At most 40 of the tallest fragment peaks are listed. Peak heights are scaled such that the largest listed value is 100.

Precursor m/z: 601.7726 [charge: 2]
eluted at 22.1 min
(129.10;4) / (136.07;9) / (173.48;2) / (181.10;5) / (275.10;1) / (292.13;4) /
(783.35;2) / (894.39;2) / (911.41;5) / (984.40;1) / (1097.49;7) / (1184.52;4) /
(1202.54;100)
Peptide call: YQQSM[+15.9949]DSKLS - fairly confident, 90%
Modifications: oxidation on M5; Precursor error: +1.8 ppm; Cleavages seen: 4 of 9; Protein: Small acidic protein (SMAP, O00193)
What each peak is:
(129.10;4) (unknown) / (136.07;9) (immonium Y) / (173.48;2) (unknown) / (181.10;5) (unknown) / (275.10;1) (b2-NH3) / (292.13;4) (b2) /
(783.35;2) (y7) / (894.39;2) (y8-NH3) / (911.41;5) (y8) / (984.40;1) (b8) / (1097.49;7) (b9) / (1184.52;4) (unknown) /
(1202.54;100) (precursor)

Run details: Sample organism: Homo sapiens. No protease was added before measurement. MS/MS acquired on Orbitrap Fusion.